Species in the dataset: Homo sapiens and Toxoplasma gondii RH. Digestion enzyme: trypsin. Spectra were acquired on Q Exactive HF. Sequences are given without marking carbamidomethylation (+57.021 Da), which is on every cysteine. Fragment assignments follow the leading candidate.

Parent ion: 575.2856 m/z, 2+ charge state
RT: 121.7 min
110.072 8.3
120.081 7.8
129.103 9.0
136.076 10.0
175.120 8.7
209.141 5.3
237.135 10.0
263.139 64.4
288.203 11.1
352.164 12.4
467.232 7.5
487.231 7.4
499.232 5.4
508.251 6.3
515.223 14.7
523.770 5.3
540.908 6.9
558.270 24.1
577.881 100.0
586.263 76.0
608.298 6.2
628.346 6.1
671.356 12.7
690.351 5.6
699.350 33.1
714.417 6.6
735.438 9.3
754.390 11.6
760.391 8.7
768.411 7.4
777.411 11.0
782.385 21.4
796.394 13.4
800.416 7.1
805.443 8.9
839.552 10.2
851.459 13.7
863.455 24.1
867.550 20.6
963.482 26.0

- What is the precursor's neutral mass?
  Multiplying (m/z − 1.00728) by 2 gives a neutral mass of 1148.557 Da.

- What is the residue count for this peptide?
  Peptide length = 10 residues.

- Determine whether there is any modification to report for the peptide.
  None to report.

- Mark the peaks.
  y2 +PF 263.139
b2 +HV 237.135
b3 +D 352.164
b4 +Y 515.223
b5 +A 586.263
b6 +I 699.350
b7-H2O 782.385
a2 209.141
a4 487.231
a5 558.270
a6 671.356
imm(H) 110.072
imm(F) 120.081
imm(Y) 136.076

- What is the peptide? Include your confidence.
  HVDYAITSPF (99%)

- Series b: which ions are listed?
  b2, b3, b4, b5 and b6.

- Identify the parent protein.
  40S ribosomal protein S9, putative (BN1205_003310, B9PQU8, Toxoplasma gondii), residues 155 to 164.

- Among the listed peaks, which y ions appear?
  y2.

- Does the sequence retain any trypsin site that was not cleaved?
  The peptide contains none.